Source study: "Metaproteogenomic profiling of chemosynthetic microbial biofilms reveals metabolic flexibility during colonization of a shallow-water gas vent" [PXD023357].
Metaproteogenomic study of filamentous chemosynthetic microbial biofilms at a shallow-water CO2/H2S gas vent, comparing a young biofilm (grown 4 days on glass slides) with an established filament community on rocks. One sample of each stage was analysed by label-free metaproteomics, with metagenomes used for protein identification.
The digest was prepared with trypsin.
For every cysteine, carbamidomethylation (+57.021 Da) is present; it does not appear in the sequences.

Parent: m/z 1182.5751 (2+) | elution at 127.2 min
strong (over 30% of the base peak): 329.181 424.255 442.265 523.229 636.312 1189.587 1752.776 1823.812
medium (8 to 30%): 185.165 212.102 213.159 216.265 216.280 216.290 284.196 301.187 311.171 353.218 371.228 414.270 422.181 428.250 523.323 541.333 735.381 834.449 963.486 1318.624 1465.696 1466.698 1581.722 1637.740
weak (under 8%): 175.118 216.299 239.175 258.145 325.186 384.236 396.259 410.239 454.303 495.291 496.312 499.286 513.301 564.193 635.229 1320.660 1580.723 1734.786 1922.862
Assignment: VIASAVAN(deam)GDFEPEEVVITSCR [0.99]
Bond coverage: 18 of 21
Precursor neutral mass: 2363.136 Da
Ions assigned: {"y1": 175.118, "a2": 185.165, "b2": 213.159, "int SAV": 258.145, "b3": 284.196, "int ASAV": 329.181, "b4-H2O": 353.218, "b4": 371.228, "a5": 414.270, "y3": 422.181, "b5-H2O": 424.255, "b5": 442.265, "y4": 523.229, "b6-H2O": 523.323, "b6": 541.333, "y5": 636.312, "y6": 735.381, "y7": 834.449, "y8": 963.486, "y10": 1189.587, "y11": 1318.624, "y12": 1465.696, "y12 iso1": 1466.698, "y13": 1580.723, "y13 iso1": 1581.722, "y14": 1637.740, "y15": 1752.776, "y16": 1823.812, "y17": 1922.862}